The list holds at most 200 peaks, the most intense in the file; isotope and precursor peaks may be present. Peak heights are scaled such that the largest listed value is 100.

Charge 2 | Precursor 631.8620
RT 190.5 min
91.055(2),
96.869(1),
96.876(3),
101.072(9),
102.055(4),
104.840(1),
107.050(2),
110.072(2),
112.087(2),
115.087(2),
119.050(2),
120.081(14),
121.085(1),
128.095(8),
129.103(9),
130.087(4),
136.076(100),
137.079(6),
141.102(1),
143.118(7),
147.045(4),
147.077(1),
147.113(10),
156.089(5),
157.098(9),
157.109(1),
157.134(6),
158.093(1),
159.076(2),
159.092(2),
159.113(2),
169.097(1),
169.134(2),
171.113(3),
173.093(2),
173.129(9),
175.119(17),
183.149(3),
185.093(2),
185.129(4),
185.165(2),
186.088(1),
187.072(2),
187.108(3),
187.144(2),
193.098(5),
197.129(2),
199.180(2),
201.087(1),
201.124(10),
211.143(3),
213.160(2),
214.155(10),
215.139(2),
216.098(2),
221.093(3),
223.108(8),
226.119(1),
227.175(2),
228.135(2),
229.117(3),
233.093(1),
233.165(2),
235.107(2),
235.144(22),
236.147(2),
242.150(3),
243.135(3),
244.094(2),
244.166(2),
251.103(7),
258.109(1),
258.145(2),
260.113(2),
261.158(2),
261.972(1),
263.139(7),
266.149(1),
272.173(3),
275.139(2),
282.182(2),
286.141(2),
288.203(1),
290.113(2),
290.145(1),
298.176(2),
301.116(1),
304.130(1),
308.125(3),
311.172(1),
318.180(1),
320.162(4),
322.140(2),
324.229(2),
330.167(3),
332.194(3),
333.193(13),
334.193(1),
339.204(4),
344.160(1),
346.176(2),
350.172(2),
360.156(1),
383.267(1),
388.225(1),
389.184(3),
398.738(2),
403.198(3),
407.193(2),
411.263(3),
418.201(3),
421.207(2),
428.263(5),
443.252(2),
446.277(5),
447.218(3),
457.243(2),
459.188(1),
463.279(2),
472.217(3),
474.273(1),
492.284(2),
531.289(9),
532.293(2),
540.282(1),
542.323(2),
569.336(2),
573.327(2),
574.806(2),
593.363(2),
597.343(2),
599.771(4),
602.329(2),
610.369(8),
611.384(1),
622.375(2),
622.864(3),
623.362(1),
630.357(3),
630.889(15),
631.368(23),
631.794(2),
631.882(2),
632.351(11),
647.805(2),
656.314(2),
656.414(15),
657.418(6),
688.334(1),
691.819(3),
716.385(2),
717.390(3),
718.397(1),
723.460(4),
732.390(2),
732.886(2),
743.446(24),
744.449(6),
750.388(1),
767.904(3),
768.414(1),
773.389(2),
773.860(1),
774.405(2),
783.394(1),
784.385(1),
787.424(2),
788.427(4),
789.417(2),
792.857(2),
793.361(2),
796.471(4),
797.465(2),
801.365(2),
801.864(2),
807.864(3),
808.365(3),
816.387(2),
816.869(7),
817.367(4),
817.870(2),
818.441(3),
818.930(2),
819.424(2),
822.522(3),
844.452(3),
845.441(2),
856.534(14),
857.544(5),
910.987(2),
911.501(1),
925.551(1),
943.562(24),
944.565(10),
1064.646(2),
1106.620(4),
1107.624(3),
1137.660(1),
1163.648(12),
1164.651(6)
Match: VGYSLSPLLWK (99%)
Mods: none | Theoretical neutral mass: 1261.7071 Da | Precursor mass error: +1.9 ppm | Matched intensity: 46% | Backbone bonds with an ion: 9 of 10 | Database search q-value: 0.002 | Precursor neutral mass: 1261.709 Da | Specificity: one end was not made by the enzyme | Residues the ladder does not order: P7-L8
Matched peaks:
m/z 136.08: imm. Y
m/z 943.56: y8
m/z 743.45: y6
m/z 656.41: y5
m/z 856.53: y7
m/z 333.19: y2
m/z 1163.65: y10
m/z 201.12: internal-SL
m/z 147.11: y1
m/z 944.57: y8+i
m/z 157.10: b2
m/z 129.10: a2
m/z 173.13: internal-SL-CO
m/z 223.11: internal-YS-CO
m/z 251.10: internal-YS
m/z 744.45: y6+i
m/z 657.42: y5+i
m/z 1164.65: y10+i
m/z 137.08: imm. Y+i
m/z 446.28: y3
m/z 857.54: y7+i
m/z 428.26: y3-H2O
m/z 193.10: internal-GY-CO
m/z 320.16: b3
m/z 1106.62: y9
m/z 130.09: y1-NH3
m/z 308.13: internal-GYS
m/z 389.18: b4-H2O
m/z 411.26: internal-LSPL
m/z 1107.62: y9+i
m/z 221.09: internal-GY
m/z 183.15: internal-PL-CO
m/z 211.14: internal-PL
m/z 324.23: internal-PLL
m/z 199.18: internal-LL-CO
m/z 407.19: b4
m/z 290.11: internal-GYS-H2O
m/z 159.09: imm. W
m/z 227.18: internal-LL
m/z 421.21: internal-GYSL
m/z 298.18: internal-LSP
m/z 185.09: internal-SP
m/z 463.28: y8-H2O²⁺
m/z 573.33: y10-H2O²⁺
m/z 233.09: internal-YS-H2O
m/z 925.55: y8-H2O
m/z 334.19: y2+i

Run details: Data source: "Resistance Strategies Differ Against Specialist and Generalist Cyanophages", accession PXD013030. Sample details: organism: Synechococcus; treatment: cyanophage infection. Cleaved with trypsin. Instrument: Q Exactive, HCD.